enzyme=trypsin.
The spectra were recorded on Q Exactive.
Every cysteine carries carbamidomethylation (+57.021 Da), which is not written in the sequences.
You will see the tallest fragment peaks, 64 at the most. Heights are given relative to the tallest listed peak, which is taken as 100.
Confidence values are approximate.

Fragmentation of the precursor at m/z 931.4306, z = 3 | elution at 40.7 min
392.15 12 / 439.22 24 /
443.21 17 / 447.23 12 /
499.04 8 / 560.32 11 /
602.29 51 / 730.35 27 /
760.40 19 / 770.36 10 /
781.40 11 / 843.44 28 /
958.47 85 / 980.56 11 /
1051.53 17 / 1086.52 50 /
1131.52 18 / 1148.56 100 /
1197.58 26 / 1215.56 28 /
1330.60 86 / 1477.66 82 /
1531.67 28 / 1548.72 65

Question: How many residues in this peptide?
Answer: The peptide has 23 residues.

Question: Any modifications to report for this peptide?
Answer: Yes. Modification list: oxidation on M9.

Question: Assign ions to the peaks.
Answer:
* 602.29 = y4
* 730.35 = y5 +Q
* 843.44 = y6 +L
* 958.47 = y7 +D
* 1086.52 = y8 +Q
* 1215.56 = y9 +E
* 1330.60 = y10 +D
* 1477.66 = y11 +F
* 1548.72 = y12 +A
* 443.21 = b4
* 1131.52 = b10
* 1197.58 = y9-H2O
* 1531.67 = y12-NH3
* 392.15 = internal FDE
* 447.23 = internal LAFD

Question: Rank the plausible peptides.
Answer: ALEEINQEM(ox)GLAFDEQDLQYYTR [confident]